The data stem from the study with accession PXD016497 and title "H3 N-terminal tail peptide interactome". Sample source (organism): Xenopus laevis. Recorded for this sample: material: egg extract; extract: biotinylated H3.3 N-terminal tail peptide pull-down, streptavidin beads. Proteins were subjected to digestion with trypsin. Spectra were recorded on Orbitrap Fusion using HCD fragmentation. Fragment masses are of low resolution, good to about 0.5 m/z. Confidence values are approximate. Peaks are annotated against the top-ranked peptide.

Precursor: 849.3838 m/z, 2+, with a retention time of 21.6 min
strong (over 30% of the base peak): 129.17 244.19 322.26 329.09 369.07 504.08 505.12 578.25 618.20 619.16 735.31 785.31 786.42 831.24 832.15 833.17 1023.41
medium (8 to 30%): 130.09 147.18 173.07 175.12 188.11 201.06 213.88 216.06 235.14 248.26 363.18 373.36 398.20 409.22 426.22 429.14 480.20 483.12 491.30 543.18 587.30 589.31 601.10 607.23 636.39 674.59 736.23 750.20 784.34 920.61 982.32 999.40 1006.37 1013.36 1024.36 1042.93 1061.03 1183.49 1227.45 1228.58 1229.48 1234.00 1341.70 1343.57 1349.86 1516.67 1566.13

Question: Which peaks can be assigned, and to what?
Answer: y(1) +K (147.18); y(2) +T (248.26); y(4) +NE (491.30); y(5) +S (578.25); y(9) (1023.41); y(11) +GF (1227.45); y(12) +N (1341.70); b(2) +AG (129.17); b(3) +D (244.19); y(9)-NH3 (1006.37); b(8)-NH3 (786.42); a(3) (216.06); y(14)++ or b(8)-H2O (785.31); y(9) 13C (1024.36)

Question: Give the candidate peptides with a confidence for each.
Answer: AGDINGFQSTESNETK (prob. 99%)

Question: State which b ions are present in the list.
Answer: b2 and b3.

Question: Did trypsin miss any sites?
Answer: Zero missed sites.

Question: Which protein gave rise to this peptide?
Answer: LOC100037223 protein (arhgap18.L, A2VDD1), residues 182 to 197.

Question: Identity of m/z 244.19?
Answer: m/z 244.19 represents b(3), namely the first 3 residues (AGD), charge 1+.